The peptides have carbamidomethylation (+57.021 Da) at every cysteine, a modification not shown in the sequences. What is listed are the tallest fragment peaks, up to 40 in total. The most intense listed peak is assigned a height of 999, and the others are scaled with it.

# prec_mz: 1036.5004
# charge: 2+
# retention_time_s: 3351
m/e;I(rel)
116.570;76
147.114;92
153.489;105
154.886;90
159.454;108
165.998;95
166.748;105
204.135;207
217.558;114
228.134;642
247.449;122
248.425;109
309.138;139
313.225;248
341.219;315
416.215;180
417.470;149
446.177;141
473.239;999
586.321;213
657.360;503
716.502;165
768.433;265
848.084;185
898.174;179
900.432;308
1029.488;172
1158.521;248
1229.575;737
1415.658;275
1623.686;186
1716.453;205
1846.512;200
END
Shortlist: {"(carb)-AVLVCAWAEEGADALGPDGK": "98%"}
PTMs: carbamylation on the N-terminus
Calculated monoisotopic mass: 2070.9681 Da
Mass error: +8.8 ppm
Bond coverage: 11 of 19
Protein: Ketohexokinase (KHK, P50053)
Residues: 219-238
Precursor neutral mass: 2070.986 Da
Order taken from the database: A1-A6, W7-A8, A12-D13, P17-D18
Explained peaks: y(1) 147.114, y(2) 204.135, y(4) 416.215, y(5) 473.239, y(6) 586.321, y(7) 657.360, y(10) 900.432, y(11) 1029.488, y(12) 1158.521, y(14) 1415.658, b(11) 1229.575

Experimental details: The origin of the sample is Homo sapiens. Fragmentation | HCD.